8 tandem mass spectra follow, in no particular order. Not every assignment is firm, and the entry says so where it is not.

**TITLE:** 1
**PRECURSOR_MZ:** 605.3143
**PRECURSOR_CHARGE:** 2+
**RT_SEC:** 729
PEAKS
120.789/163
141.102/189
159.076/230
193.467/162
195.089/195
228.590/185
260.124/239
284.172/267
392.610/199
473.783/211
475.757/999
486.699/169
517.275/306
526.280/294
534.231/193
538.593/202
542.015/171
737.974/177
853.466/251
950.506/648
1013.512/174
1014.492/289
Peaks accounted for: y2 +HK = 284.172 | y9 = 950.506 | y9(2+) = 475.757 | y10(2+) +T = 526.280 | b2 +SA = 159.076 | b3 +T = 260.124 | y10-H2O(2+) = 517.275
Proposed peptide: SATPAQ[Deamidated]AQAVHK
Probability: 40%
Next best: SATPAQAQ[Deamidated]AVHK (40%)

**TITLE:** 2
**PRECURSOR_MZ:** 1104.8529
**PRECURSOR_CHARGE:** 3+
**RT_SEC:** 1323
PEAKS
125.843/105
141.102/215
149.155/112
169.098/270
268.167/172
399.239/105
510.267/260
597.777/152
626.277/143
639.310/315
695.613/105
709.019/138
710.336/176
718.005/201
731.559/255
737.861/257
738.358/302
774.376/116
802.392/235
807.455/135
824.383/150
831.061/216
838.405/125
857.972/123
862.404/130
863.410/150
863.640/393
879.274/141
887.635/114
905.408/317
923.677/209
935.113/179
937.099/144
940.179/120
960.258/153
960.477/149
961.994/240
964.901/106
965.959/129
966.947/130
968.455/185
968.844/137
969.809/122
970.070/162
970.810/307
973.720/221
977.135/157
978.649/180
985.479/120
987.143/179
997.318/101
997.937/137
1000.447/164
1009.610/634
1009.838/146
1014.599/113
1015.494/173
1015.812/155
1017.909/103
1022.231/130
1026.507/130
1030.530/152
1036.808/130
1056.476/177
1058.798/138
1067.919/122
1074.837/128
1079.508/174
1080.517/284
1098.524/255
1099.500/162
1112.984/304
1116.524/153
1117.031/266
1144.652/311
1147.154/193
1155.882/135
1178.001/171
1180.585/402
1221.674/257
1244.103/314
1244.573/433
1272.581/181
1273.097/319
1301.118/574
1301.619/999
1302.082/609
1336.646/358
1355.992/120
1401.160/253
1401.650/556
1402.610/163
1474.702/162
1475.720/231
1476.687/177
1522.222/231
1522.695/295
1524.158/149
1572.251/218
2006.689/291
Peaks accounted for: y4 = 626.277 | y6 +HV = 862.404 | y8 +GH = 1056.476 | y12 = 1474.702 | y12(2+) = 737.861 | y18(2+) = 965.959 | y21(2+) +ATQ[Deamidated] = 1116.524 | y24(2+) +PSA = 1244.103 | y25(2+) +G = 1272.581 | y26(2+) +G = 1301.118 | y27(2+) +A = 1336.646 | y28(2+) +E = 1401.160 | y31(2+) +GGQ = 1522.222 | b2 +AP = 169.098 | b3 +V = 268.167 | b6 +GGQ = 510.267 | b7 +E = 639.310 | b8 +A = 710.336 | b10 +GG = 824.383 | b13 +PSA = 1079.508 | a2 = 141.102 | precursor-NH3(3+) = 1098.524 | y12(2+) isotope = 738.358 | y6 isotope = 863.410 | b13 isotope = 1080.517 | y21(2+) isotope = 1117.031 | y26(2+) isotope = 1301.619 | y28(2+) isotope = 1401.650
Proposed peptide: APVGGQEAGGPSAATQ[Deamidated]GEAAGAPLAHGHHVYC[Carbamidomethyl]QR selected as M+2
Probability: 90%
Backbone bonds with an ion: 13 of 33

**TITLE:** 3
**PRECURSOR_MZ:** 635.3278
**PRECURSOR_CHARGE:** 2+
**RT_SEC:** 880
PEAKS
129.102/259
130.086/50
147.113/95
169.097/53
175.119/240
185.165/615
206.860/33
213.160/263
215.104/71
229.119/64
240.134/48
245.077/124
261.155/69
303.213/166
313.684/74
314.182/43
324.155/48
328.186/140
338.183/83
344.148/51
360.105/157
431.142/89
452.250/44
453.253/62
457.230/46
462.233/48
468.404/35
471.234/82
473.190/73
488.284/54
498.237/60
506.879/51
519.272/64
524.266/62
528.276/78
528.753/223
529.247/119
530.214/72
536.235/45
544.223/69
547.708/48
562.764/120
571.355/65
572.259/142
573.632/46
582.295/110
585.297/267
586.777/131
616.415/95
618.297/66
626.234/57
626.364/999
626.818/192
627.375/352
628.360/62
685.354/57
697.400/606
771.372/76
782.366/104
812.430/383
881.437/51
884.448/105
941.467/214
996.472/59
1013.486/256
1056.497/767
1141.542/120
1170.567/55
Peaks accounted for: y1 +R = 175.119 | y2 +K = 303.213 | y5 +PPE = 626.364 | y5(2+) = 313.684 | y6 +A = 697.400 | y7 +D = 812.430 | y8 +E = 941.467 | y8(2+) = 471.234 | y9 +D = 1056.497 | y9(2+) = 528.753 | y10(2+) +L = 585.297 | b2 +VL = 213.160 | b3 +D = 328.186 | b4 +E = 457.230 | b5 +D = 572.259 | y8-H2O(2+) = 462.233 | a2 = 185.165 | int(AP) = 169.097 | int(LD) = 229.119 | int(DE) = 245.077 | int(PPE) = 324.155 | int(DED) = 360.105 | int(DEDA) = 431.142 | int(PPEK) = 452.250 | int(LDED) = 473.190
Proposed peptide: VLDEDAPPEKR selected as M+1
Probability: 99%
Backbone bonds with an ion: 8 of 10

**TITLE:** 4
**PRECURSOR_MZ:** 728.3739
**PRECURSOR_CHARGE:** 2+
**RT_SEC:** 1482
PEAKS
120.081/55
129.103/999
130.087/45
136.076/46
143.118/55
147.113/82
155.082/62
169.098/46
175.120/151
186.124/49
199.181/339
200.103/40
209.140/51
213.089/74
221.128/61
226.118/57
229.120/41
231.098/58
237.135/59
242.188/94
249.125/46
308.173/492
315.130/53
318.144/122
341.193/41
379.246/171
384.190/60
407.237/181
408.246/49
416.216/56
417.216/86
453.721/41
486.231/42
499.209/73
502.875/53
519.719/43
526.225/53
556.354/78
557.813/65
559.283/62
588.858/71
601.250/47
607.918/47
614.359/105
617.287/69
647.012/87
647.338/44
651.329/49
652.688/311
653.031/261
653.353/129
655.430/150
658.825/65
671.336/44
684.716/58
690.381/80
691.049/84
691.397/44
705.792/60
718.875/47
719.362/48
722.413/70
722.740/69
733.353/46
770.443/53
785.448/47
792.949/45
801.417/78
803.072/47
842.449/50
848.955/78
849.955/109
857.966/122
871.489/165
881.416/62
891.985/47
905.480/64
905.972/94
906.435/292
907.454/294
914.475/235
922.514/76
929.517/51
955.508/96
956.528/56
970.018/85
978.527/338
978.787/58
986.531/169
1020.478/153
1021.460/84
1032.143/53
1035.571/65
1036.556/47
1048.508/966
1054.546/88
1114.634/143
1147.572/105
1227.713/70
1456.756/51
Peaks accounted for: y1 +R = 175.120 | y7 = 733.353 | y10 +PAF = 1048.508 | y11 +V = 1147.572 | y13(2+) +GH = 671.336 | b3 +IGH = 308.173 | b4 +V = 407.237 | b7 +PAF = 722.413 | a2 = 143.118 | a4 = 379.246 | precursor-H2O(2+) = 718.875 | precursor-NH3(2+) = 719.362 | Imm-F = 120.081
Proposed peptide: IGHVPAFGAEETAR selected as M+1
Probability: 65%

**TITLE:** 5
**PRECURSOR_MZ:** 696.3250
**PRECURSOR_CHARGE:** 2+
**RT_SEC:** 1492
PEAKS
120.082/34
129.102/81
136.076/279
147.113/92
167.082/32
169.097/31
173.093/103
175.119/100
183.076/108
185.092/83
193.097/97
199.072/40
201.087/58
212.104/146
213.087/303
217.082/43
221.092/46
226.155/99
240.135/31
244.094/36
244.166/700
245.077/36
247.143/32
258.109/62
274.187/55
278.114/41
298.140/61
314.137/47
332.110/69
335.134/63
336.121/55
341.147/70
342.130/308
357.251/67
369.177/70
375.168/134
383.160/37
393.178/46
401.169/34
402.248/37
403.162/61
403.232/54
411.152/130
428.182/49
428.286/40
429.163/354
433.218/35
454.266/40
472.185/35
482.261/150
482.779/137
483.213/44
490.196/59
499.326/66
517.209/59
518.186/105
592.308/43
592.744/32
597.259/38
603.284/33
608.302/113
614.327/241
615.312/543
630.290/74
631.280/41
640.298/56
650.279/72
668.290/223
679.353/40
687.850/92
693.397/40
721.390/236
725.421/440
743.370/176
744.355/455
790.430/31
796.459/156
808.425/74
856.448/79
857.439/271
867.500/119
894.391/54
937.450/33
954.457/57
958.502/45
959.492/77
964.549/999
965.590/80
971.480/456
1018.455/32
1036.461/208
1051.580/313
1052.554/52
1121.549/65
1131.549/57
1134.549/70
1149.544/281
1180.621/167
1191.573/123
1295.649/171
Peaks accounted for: y1 +R = 175.119 | y2 +V = 274.187 | y3 +Q[Deamidated] = 403.232 | y5 +PN = 614.327 | y6 +E = 743.370 | y7 +I = 856.448 | y8 +D = 971.480 | y9 +Y = 1134.549 | y10 +G = 1191.573 | b2 +EA = 201.087 | b3 +G = 258.109 | y8-NH3 = 954.457 | b2-H2O = 183.076 | b4-H2O = 403.162 | b5-H2O = 518.186 | b6-H2O = 631.280 | a2 = 173.093 | Imm-Y = 136.076
Proposed peptide: EAGYDIEPNQ[Deamidated]VR
Probability: 60%
Next best: EAGYDIEPN[Deamidated]QVR (35%)

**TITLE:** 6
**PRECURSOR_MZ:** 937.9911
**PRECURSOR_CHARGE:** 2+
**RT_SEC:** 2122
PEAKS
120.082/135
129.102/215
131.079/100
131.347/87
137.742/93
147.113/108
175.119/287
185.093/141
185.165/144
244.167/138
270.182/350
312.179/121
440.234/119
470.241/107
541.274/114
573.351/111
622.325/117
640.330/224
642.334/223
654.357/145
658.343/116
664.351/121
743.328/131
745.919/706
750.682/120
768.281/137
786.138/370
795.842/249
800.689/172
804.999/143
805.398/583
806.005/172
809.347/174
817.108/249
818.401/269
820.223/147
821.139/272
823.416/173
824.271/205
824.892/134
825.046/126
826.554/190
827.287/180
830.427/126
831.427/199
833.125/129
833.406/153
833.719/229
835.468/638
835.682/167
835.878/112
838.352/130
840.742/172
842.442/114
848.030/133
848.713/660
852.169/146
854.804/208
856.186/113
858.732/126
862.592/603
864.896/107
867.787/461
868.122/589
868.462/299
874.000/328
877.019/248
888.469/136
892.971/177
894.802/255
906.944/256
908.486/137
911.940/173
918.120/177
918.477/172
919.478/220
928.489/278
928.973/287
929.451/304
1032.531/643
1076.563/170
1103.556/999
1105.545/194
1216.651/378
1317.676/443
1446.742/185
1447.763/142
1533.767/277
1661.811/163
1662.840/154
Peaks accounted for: y1 +R = 175.119 | y2 +H = 312.179 | y3 +Q = 440.234 | y4 +T = 541.274 | y5 +T = 642.334 | y6 +Y = 805.398 | y7 +I = 918.477 | y8 +N = 1032.531 | y9 +A = 1103.556 | y10 +I = 1216.651 | y11 +T = 1317.676 | y12 +E = 1446.742 | y13 +S = 1533.767 | y15 +GA = 1661.811 | y15(2+) = 831.427 | b3 +VLG = 270.182 | b7 = 658.343 | b7-H2O = 640.330 | a2 = 185.165 | precursor-H2O(2+) = 928.489 | precursor-NH3(2+) = 928.973 | y7 isotope = 919.478
Proposed peptide: VLGASETIANIYTTQHR selected as M+1
Probability: 99%
Backbone bonds with an ion: 15 of 16

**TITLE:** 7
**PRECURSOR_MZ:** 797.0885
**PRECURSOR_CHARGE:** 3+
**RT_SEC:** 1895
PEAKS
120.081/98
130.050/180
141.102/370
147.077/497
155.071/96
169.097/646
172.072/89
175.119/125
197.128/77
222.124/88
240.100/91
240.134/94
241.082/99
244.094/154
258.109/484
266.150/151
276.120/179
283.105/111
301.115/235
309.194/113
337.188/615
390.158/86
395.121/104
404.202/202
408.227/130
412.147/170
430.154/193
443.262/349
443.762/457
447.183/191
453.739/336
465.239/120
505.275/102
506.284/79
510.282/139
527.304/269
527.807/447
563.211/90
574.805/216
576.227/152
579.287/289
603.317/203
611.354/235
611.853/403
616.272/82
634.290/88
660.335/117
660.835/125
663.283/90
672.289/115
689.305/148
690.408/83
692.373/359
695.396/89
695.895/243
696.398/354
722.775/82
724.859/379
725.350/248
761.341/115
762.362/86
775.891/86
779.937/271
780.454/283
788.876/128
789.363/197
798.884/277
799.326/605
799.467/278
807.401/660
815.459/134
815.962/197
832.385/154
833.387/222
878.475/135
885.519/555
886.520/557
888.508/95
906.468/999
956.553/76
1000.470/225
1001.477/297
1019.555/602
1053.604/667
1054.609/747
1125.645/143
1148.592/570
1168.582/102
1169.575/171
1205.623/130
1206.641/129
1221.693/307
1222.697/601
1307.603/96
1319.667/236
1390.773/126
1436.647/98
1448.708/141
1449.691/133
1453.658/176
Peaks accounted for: y1 +R = 175.119 | y7 = 885.519 | y7(2+) = 443.262 | y8 +A = 956.553 | y9 +P = 1053.604 | y9(2+) = 527.304 | y11 +PA = 1221.693 | y11(2+) = 611.354 | y13(2+) +PA = 695.396 | b5 = 563.211 | b7 +VV = 761.341 | b8 +A = 832.385 | b10 +PA = 1000.470 | b12 +PA = 1168.582 | Imm-F = 120.081 | y7 isotope = 886.520 | y9 isotope = 1054.609
Proposed peptide: FGQDDVVAPAPAPAPAPVVETK[Carbamidomethyl]R
Probability: 30%
Next best: FGQDDVVAPAPAPAPAPVVE[Carbamidomethyl]TKR (10%)

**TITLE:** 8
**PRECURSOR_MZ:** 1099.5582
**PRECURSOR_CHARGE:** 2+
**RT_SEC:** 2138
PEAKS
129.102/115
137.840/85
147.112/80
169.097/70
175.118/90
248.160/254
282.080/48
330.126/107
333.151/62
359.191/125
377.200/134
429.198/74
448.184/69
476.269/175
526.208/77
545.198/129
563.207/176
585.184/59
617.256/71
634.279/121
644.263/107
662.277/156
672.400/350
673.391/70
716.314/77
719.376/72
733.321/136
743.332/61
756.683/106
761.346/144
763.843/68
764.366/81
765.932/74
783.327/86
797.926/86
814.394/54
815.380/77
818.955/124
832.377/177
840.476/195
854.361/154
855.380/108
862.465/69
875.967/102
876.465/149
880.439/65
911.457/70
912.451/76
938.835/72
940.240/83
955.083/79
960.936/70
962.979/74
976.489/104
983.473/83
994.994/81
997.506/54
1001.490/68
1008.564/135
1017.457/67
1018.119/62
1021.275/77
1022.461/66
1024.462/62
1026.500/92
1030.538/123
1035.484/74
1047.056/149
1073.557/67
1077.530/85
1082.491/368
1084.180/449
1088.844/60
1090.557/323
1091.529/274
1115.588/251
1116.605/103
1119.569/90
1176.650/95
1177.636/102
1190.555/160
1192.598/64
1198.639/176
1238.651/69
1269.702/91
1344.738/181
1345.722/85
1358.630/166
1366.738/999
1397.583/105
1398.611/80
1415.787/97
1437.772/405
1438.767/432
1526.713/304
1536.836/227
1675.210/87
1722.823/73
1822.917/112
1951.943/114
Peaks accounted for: none
Proposed peptide: unknown

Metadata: For digestion, trypsin was used. Precursors were fragmented using HCD; instrument: LTQ Orbitrap Elite.